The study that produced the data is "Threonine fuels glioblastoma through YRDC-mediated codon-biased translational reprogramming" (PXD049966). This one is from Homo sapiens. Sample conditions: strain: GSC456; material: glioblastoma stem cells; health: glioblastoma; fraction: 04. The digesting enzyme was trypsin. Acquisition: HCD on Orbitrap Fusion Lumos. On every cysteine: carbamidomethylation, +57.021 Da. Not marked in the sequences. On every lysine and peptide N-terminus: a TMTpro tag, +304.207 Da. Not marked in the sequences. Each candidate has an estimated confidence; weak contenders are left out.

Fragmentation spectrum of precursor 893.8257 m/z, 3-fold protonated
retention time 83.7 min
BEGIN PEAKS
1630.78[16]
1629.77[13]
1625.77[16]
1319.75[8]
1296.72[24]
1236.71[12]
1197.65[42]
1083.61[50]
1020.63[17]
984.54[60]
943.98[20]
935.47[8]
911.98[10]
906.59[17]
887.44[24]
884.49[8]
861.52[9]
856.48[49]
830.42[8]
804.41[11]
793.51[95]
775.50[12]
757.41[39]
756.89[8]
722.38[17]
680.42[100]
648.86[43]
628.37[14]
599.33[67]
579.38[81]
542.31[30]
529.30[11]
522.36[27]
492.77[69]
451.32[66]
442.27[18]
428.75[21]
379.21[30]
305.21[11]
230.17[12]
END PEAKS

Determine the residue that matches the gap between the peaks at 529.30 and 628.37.
The gap comes to 99.07. The residue that fits is valine (V), residue mass 99.07.

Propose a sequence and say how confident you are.
1. HSVEVQVNVM(ox)SENILTGAK 99%

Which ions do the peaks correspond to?
305.21 intact tag, 379.21 b4^2, 428.75 b5^2, 442.27 b1, 451.32 y1, 492.77 b6^2, 522.36 y2, 529.30 b2, 542.31 b7^2, 579.38 y3, 599.33 b8^2, 628.37 b3, 648.86 b9^2, 680.42 y4, 722.38 b10^2, 756.89 b11-H2O^2, 757.41 b4, 775.50 y5-H2O, 793.51 y5, 830.42 b12^2, 856.48 b5, 887.44 b13^2, 906.59 y6, 935.47 b14-NH3^2, 943.98 b14^2, 984.54 b6, 1020.63 y7, 1083.61 b7, 1197.65 b8, 1236.71 y9, 1296.72 b9, 1319.75 y10-CH4SO